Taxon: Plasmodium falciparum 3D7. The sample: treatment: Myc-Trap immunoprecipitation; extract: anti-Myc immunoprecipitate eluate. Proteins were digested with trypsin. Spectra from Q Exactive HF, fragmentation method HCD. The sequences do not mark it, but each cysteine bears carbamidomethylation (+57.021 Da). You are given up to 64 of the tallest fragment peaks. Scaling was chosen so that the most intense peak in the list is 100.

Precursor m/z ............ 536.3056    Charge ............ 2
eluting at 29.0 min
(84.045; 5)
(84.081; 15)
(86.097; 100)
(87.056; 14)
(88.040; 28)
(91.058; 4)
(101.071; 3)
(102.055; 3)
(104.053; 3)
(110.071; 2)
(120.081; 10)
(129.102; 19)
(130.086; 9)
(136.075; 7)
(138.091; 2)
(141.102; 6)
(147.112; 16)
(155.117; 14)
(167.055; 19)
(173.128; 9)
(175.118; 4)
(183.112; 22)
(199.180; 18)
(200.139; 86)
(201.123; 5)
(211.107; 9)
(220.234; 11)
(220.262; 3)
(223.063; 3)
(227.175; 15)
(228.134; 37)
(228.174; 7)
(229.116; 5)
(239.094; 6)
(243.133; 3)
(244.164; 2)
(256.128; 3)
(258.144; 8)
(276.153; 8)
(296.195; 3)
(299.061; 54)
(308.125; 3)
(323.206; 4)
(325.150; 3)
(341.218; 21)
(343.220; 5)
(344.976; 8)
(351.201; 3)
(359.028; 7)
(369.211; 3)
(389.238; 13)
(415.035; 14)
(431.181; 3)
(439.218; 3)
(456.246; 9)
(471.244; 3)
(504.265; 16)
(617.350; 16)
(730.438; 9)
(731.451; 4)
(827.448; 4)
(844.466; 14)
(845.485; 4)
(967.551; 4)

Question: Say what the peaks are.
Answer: 147.11 is y1, 276.15 is y2, 389.24 is y3, 504.27 is y4, 617.35 is y5, 730.44 is y6, 228.13 is b2, 129.10 is y1-H2O, 130.09 is y1-NH3, 258.14 is y2-H2O, 827.45 is y7-NH3, 211.11 is b2-NH3, 325.15 is b3-NH3, 87.06 is a1, 200.14 is a2, 199.18 is internal-II-CO, 201.12 is internal-ID-CO, 227.18 is internal-II, 229.12 is internal-ID, 243.13 is internal-LE, 341.22 is internal-LNI, 456.25 is internal-NIID, 471.24 is internal-IDLE, 84.05 is Imm-E-H2O, 84.08 is Imm-K-NH3, 86.10 is Imm-L/I, 88.04 is Imm-D, 102.06 is Imm-E

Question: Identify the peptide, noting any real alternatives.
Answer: NLNIIDLEK (confident)